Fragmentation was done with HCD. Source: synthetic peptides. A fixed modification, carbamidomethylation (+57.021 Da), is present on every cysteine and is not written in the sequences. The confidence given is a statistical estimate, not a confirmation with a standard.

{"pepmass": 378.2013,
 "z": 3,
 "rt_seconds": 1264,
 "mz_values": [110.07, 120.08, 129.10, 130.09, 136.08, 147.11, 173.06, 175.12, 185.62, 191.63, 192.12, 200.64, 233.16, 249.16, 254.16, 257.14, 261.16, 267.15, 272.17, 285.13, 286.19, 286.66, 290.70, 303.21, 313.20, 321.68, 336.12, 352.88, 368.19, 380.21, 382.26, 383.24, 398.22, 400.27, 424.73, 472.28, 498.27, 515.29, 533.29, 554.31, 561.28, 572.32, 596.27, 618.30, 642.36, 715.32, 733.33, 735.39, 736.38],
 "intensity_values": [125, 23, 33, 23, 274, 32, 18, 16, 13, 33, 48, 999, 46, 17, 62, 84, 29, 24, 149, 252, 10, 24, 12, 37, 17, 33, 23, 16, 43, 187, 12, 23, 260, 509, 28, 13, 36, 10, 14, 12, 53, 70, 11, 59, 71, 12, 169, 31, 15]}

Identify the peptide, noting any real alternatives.
HFLYGDPRK
P(correct): 99%
Close rivals: none

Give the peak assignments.
110.07 is H immonium, 120.08 is F immonium, 129.10 is y1-H2O, 130.09 is y1-NH3, 136.08 is Y immonium, 147.11 is y1, 173.06 is internal GD, 192.12 is y3-NH3²⁺, 200.64 is y3²⁺, 233.16 is internal FL-CO, 254.16 is internal PR, 257.14 is a2, 261.16 is internal FL, 285.13 is b2, 286.19 is y2-NH3, 286.66 is y5²⁺, 303.21 is y2, 336.12 is internal YGD, 368.19 is y6²⁺, 380.21 is b3-H2O, 382.26 is y3-H2O, 383.24 is y3-NH3, 398.22 is b3, 400.27 is y3, 424.73 is y7²⁺, 498.27 is y8²⁺, 515.29 is y4, 533.29 is a4, 554.31 is y5-H2O, 561.28 is b4, 572.32 is y5, 618.30 is b5, 715.32 is b6-H2O, 733.33 is b6

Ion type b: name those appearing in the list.
b2, b3, b4, b5 and b6.

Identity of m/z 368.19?
The annotation at m/z 368.19 is y6²⁺, which stands for the last 6 residues (YGDPRK), charge 2+.